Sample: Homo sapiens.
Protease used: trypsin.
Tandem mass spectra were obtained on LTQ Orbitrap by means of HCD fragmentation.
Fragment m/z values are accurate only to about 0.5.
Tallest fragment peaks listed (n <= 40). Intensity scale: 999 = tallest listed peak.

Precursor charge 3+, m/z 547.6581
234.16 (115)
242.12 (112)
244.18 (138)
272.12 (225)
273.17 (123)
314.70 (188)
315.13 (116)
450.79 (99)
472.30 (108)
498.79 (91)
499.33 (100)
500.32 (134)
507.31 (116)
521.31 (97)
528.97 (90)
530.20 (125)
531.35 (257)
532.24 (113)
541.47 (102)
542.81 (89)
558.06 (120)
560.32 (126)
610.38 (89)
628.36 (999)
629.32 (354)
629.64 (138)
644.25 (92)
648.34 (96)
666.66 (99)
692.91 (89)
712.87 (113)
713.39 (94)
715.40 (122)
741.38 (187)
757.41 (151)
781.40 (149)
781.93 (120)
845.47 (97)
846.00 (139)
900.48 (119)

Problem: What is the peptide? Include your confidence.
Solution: {"KKLETDGKLPPTVSK": "confident, 99%"}

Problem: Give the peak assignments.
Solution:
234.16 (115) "y2"
242.12 (112) "none"
244.18 (138) "none"
272.12 (225) "none"
273.17 (123) "none"
314.70 (188) "y6^2"
315.13 (116) "none"
450.79 (99) "b8^2"
472.30 (108) "none"
498.79 (91) "none"
499.33 (100) "b4"
500.32 (134) "none"
507.31 (116) "b9^2"
521.31 (97) "y10^2"
528.97 (90) "none"
530.20 (125) "none"
531.35 (257) "y5"
532.24 (113) "y5+i"
541.47 (102) "none"
542.81 (89) "none"
558.06 (120) "none"
560.32 (126) "none"
610.38 (89) "y6-18"
628.36 (999) "y6"
629.32 (354) "y6+i"
629.64 (138) "none"
644.25 (92) "none"
648.34 (96) "none"
666.66 (99) "none"
692.91 (89) "y13^2"
712.87 (113) "none"
713.39 (94) "none"
715.40 (122) "b6"
741.38 (187) "y7"
757.41 (151) "y14^2"
781.40 (149) "none"
781.93 (120) "none"
845.47 (97) "none"
846.00 (139) "none"
900.48 (119) "b8"

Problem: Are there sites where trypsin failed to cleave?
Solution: Yes: after K1, K2 and K8 (3 in all).

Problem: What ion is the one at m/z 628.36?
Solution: mz=628.36; ion=y6; description=the last 6 residues (PPTVSK), charge 1+

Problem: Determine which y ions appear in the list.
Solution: y2, y5, y6, y7, y10, y13 and y14.